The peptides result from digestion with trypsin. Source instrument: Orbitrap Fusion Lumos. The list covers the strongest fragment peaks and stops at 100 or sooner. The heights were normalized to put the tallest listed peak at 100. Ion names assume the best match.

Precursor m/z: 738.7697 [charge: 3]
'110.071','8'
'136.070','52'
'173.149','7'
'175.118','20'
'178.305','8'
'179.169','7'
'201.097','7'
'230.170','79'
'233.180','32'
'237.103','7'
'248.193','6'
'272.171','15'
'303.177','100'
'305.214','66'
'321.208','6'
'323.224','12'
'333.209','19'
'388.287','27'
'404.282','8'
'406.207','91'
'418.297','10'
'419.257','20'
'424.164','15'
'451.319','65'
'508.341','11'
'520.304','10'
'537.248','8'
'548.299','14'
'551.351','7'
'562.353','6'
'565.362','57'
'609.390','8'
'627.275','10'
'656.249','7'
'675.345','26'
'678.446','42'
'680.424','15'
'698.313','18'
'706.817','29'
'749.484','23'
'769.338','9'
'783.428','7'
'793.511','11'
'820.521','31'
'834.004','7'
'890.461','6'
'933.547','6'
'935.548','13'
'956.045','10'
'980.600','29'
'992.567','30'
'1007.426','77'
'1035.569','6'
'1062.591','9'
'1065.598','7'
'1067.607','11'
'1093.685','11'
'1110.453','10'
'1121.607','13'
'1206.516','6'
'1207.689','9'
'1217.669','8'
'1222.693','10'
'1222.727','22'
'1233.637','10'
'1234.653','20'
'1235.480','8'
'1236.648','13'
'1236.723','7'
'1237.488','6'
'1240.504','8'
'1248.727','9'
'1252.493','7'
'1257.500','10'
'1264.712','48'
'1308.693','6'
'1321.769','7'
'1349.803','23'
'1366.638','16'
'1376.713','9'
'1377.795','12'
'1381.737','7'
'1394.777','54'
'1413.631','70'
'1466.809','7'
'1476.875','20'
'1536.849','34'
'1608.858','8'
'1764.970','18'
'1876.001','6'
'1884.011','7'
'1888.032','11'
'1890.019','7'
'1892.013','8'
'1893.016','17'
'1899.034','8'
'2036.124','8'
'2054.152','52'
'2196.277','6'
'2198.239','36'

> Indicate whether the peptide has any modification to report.
Modified: yes (a TMTpro tag on the N-terminus, a TMTpro tag on K3 and a TMTpro tag on K12).

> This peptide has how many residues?
Its length is 12 residues.

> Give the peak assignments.
451.319 (y1); 565.362 (y2); 678.446 (y3); 749.484 (y4); 820.521 (y5); 935.548 (y6); 992.567 (y7); 1121.607 (y8); 834.004 (y10 2+); 419.257 (b1); 548.299 (b2); 980.600 (b3); 1093.685 (b4); 1222.727 (b5); 1394.777 (b7); 1536.849 (b9); 1217.669 (y9-NH3); 520.304 (a2); 305.214 (whole tag)

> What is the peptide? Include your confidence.
(+304.21)-NEK(+304.21)LEGDAALNK(+304.21)
How sure: almost certain
Runners-up: none in contention

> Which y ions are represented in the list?
y1, y2, y3, y4, y5, y6, y7, y8 and y10.

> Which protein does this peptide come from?
Protein SGT1 homolog (Sugt1, Q9CX34), residues 271 to 282.

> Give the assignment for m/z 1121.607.
Ion: y8. m/z: 1121.607. Corresponds to the last 8 residues (EGDAALNK), charge 1+.